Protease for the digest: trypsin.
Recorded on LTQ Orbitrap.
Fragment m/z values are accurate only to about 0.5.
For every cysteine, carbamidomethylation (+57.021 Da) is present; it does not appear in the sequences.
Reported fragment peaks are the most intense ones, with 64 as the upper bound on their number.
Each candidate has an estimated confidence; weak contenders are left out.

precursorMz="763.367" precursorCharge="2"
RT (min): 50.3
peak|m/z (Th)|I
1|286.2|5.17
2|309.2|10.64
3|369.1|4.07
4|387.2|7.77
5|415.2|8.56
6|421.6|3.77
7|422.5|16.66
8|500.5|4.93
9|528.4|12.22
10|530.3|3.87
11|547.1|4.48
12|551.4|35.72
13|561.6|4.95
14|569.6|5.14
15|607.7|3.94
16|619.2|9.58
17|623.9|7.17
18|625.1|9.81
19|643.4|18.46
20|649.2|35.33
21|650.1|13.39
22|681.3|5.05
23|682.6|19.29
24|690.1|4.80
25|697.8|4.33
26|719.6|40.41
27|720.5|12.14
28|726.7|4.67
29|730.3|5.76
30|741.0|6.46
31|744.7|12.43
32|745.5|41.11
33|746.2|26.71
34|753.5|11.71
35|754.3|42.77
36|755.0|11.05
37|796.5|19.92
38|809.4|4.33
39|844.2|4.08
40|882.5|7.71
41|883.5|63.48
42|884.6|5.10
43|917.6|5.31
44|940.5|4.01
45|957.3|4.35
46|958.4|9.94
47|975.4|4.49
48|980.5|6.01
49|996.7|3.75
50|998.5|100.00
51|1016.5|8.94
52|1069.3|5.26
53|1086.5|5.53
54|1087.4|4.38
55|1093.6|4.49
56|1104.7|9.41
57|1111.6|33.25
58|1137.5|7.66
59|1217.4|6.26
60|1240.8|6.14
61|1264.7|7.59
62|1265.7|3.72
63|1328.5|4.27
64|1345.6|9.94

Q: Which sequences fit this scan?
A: {"IGDELDSNMELQR(+6)": 0.99}

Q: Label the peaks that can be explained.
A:
mz,ion
309.2,y2+
422.5,y3+
551.4,y4+
682.6,y5+
796.5,y6+
883.5,y7+
998.5,y8+
1111.6,y9+
1240.8,y10+
286.2,b3+
415.2,b4+
528.4,b5+
643.4,b6+
730.3,b7+
975.4,b9+
1104.7,b10+
1217.4,b11+
1345.6,b12+
980.5,y8-H2O+
1093.6,y9-H2O+
958.4,b9-NH3+
1086.5,b10-H2O+
387.2,a4+
754.3,p-H2O++
884.6,y7+ isotope

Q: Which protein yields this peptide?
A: Apoptosis regulator BAX (Bax, Q07813), residues 66 to 78.

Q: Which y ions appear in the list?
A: y2, y3, y4, y5, y6, y7, y8, y9 and y10.

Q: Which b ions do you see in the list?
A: b3, b4, b5, b6, b7, b9, b10, b11 and b12.

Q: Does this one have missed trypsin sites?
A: None.